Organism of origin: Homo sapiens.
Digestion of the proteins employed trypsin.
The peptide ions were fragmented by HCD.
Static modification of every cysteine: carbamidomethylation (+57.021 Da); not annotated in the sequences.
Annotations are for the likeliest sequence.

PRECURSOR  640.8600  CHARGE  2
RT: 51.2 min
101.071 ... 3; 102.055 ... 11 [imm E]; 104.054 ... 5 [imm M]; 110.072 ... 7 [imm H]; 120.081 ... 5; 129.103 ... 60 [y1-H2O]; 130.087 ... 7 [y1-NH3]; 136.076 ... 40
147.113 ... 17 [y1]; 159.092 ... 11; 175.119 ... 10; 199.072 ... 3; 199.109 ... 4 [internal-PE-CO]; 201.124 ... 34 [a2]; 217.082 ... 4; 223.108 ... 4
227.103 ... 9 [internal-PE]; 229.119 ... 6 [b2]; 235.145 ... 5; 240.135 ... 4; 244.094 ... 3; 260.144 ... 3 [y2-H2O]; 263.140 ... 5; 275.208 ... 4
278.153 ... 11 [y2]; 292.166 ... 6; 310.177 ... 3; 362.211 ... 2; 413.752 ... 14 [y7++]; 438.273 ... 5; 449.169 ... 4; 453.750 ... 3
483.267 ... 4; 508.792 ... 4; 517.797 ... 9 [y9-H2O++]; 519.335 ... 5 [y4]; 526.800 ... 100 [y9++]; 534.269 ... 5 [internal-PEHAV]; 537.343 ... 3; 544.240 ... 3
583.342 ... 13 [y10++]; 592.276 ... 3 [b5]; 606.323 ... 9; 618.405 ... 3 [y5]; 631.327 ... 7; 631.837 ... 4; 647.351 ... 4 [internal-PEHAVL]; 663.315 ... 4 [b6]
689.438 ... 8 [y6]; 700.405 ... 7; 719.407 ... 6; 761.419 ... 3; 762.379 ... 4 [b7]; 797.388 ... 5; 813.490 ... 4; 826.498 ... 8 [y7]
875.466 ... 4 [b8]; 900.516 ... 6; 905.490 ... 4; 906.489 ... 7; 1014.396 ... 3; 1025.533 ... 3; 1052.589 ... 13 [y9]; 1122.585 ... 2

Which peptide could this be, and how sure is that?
{"DLPEHAVLKMK": "90%"}

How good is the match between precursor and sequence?
With a calculated m/z of 640.8552, the error comes to +7.5 ppm.